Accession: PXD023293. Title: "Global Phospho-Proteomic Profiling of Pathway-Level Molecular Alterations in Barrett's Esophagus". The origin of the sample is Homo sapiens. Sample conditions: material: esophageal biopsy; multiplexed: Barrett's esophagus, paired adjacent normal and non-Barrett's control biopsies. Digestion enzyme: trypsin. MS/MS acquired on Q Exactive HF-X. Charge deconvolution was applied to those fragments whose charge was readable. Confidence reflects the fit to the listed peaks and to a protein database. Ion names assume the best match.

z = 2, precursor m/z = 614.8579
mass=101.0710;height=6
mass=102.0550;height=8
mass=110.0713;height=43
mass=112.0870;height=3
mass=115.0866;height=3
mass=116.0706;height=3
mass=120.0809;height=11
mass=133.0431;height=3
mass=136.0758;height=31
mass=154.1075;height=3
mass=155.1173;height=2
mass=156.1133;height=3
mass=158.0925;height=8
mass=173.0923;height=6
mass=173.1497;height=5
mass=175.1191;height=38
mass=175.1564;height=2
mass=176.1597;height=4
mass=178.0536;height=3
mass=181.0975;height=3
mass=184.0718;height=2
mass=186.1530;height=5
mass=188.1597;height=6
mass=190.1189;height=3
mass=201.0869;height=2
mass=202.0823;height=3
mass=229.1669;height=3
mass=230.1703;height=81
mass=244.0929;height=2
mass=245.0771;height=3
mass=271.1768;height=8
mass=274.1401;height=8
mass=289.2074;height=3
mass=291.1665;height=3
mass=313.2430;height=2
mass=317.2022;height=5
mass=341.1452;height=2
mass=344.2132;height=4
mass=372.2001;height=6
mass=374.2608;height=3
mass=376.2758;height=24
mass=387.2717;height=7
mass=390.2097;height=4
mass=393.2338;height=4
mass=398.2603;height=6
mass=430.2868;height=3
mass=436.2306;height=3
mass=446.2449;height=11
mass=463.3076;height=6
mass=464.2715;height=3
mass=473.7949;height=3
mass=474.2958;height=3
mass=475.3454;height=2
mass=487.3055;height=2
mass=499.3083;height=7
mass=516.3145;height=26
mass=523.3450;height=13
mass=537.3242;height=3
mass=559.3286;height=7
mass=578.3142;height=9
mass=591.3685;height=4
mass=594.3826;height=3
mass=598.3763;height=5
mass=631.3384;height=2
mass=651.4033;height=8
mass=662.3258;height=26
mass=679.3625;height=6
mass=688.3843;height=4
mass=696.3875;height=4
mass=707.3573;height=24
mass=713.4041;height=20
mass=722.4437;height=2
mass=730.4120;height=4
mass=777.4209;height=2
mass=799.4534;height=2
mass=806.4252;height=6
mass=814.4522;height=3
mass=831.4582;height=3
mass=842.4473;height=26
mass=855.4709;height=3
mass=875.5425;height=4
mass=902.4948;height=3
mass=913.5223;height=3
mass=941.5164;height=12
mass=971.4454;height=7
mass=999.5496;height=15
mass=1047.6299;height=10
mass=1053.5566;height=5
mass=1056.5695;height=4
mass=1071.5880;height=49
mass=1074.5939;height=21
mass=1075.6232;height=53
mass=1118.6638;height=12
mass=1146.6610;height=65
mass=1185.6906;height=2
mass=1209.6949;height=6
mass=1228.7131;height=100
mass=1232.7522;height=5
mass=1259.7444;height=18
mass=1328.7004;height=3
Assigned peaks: 175.1191 -> y_1, 387.2717 -> y_3, 516.3145 -> y_4, 631.3384 -> y_5, 730.4120 -> y_6, 831.4582 -> y_7, 902.4948 -> y_8, 398.2603 -> b_2, 499.3083 -> b_3, 598.3763 -> b_4, 713.4041 -> b_5, 842.4473 -> b_6, 941.5164 -> b_7, 158.0925 -> y_1-17, 271.1768 -> y_2-17, 814.4522 -> a_6, 913.5223 -> a_7, 1228.7131 -> precursor, 102.0550 -> imm. E, 112.0870 -> imm. R-17, 230.1703 -> tag ion
Peptide: [TMT6plex]-PATVDEVLR - confident
Mods: a TMT 6/10/11-plex tag on the N-terminus | Formula: C51[13C]4H94N13[15N]O17 | Theoretical neutral mass: 1227.7026 Da | Precursor error: -1.1 ppm | Intensity explained: 36% | Protein: Cornulin (CRNN, Q9UBG3) | Protein positions: 51-59 | Organism: Homo sapiens | Termini: one end was not made by the enzyme | Order not shown by the fragments: none